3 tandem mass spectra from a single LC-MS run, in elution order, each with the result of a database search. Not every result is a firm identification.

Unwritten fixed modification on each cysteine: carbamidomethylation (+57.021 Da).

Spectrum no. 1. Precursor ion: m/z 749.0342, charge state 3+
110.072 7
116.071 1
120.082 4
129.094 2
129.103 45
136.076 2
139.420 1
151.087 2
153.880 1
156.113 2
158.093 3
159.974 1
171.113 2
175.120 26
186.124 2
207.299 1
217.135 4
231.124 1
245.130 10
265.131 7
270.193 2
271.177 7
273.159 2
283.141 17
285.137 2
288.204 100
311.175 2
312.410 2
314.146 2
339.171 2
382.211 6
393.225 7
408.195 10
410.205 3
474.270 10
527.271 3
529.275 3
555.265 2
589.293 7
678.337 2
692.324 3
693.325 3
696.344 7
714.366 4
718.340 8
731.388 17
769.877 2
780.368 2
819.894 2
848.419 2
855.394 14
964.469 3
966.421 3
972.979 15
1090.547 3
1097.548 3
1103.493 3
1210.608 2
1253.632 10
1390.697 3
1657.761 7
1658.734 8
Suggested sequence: N(+0.98)GKPFYFHGVNKHEDADIR (prob. 0.98)
Fragment annotation:
110.072 7 imm H
116.071 1 ?
120.082 4 imm F
129.094 2 ?
129.103 45 ?
136.076 2 imm Y
139.420 1 ?
151.087 2 ?
153.880 1 ?
156.113 2 ?
158.093 3 y1-NH3
159.974 1 ?
171.113 2 ?
175.120 26 y1
186.124 2 int(GK)
207.299 1 ?
217.135 4 int(PF-CO)
231.124 1 ?
245.130 10 int(PF)
265.131 7 ?
270.193 2 y2-H2O
271.177 7 y2-NH3
273.159 2 a3
283.141 17 b3-H2O
285.137 2 int(FH)
288.204 100 y2
311.175 2 ?
312.410 2 ?
314.146 2 ?
339.171 2 ?
382.211 6 ?
393.225 7 ?
408.195 10 int(PFY)
410.205 3 ?
474.270 10 y4
527.271 3 b5-H2O
529.275 3 ?
555.265 2 int(PFYF)
589.293 7 y5
678.337 2 ?
692.324 3 int(PFYFH)
693.325 3 ?
696.344 7 ?
714.366 4 ?
718.340 8 y6
731.388 17 ?
769.877 2 ?
780.368 2 ?
819.894 2 b14-H2O++
848.419 2 ?
855.394 14 ?
964.469 3 y16-NH3++
966.421 3 ?
972.979 15 y16++
1090.547 3 ?
1097.548 3 y9
1103.493 3 ?
1210.608 2 ?
1253.632 10 y11
1390.697 3 b12
1657.761 7 ?
1658.734 8 ?

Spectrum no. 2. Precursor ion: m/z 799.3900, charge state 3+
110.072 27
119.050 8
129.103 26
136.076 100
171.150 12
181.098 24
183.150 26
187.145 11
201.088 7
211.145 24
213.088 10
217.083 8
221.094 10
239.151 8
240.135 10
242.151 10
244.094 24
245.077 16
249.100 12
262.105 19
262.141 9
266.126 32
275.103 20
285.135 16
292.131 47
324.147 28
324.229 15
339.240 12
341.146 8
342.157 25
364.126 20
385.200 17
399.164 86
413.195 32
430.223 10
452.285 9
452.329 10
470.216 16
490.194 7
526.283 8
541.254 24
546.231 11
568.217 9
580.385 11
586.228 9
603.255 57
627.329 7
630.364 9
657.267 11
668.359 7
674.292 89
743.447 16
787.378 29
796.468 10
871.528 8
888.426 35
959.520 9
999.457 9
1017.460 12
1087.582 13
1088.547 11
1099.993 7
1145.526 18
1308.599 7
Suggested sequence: YQKPIIQSEYGAETIAGFHQD via the M+1 peak (prob. 0.65) or YQKPIIQ(+0.98)SEYGAETIAGFHQD (prob. 0.20)
Fragment annotation (best match):
110.072 27 imm H
119.050 8 ?
129.103 26 ?
136.076 100 imm Y
171.150 12 ?
181.098 24 ?
183.150 26 int(PI-CO)
187.145 11 ?
201.088 7 int(AE)
211.145 24 int(PI)
213.088 10 ?
217.083 8 int(SE)
221.094 10 int(YG)
239.151 8 ?
240.135 10 ?
242.151 10 int(IQ)
244.094 24 y2-H2O
245.077 16 y2-NH3
249.100 12 ?
262.105 19 y2
262.141 9 ?
266.126 32 int(HQ)
275.103 20 b2-NH3
285.135 16 int(FH)
292.131 47 b2
324.147 28 ?
324.229 15 int(PII)
339.240 12 int(KPI)
341.146 8 ?
342.157 25 int(GFH)
364.126 20 ?
385.200 17 ?
399.164 86 y3
413.195 32 int(FHQ)
430.223 10 ?
452.285 9 ?
452.329 10 ?
470.216 16 int(GFHQ)
490.194 7 ?
526.283 8 ?
541.254 24 ?
546.231 11 y4
568.217 9 ?
580.385 11 ?
586.228 9 y5-NH3
603.255 57 y5
627.329 7 ?
630.364 9 b5
657.267 11 y6-NH3
668.359 7 int(PIIQSE)
674.292 89 y6
743.447 16 b6
787.378 29 y7
796.468 10 ?
871.528 8 ?
888.426 35 y8
959.520 9 ?
999.457 9 y9-H2O
1017.460 12 y9
1087.582 13 b9
1088.547 11 ?
1099.993 7 ?
1145.526 18 y11
1308.599 7 y12

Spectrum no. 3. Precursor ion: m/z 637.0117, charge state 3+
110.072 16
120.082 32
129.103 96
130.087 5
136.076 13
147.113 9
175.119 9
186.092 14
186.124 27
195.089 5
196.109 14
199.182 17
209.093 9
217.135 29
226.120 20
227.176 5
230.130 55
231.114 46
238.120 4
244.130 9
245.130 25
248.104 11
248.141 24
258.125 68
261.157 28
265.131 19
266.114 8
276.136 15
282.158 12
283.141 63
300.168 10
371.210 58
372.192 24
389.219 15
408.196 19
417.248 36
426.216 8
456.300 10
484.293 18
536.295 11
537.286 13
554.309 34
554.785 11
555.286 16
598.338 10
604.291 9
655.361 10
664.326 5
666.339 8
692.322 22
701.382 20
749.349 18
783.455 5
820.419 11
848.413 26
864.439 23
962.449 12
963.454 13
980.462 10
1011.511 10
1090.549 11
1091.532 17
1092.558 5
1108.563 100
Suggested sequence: QFLINGKPFYFHGVNK (prob. 0.99)
Fragment annotation:
110.072 16 imm H
120.082 32 imm F
129.103 96 y1-H2O
130.087 5 y1-NH3
136.076 13 imm Y
147.113 9 y1
175.119 9 ?
186.092 14 ?
186.124 27 int(GK)
195.089 5 int(HG)
196.109 14 ?
199.182 17 int(LI-CO)
209.093 9 ?
217.135 29 int(PF-CO)
226.120 20 ?
227.176 5 int(LI)
230.130 55 ?
231.114 46 ?
238.120 4 ?
244.130 9 y2-NH3
245.130 25 int(PF)
248.104 11 ?
248.141 24 a2
258.125 68 b2-H2O
261.157 28 y2
265.131 19 ?
266.114 8 ?
276.136 15 b2
282.158 12 ?
283.141 63 ?
300.168 10 int(NGK)
371.210 58 b3-H2O
372.192 24 b3-NH3
389.219 15 b3
408.196 19 int(PFY)
417.248 36 y4
426.216 8 ?
456.300 10 ?
484.293 18 b4-H2O
536.295 11 ?
537.286 13 y5-NH3
554.309 34 y5
554.785 11 y9++
555.286 16 ?
598.338 10 b5-H2O
604.291 9 ?
655.361 10 b6-H2O
664.326 5 ?
666.339 8 ?
692.322 22 int(PFYFH)
701.382 20 y6
749.349 18 int(PFYFHG)
783.455 5 b7-H2O
820.419 11 ?
848.413 26 ?
864.439 23 y7
962.449 12 ?
963.454 13 ?
980.462 10 ?
1011.511 10 y8
1090.549 11 ?
1091.532 17 y9-NH3
1092.558 5 ?
1108.563 100 y9

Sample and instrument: In terms of species, the sample is from Homo sapiens. Fragmented by HCD.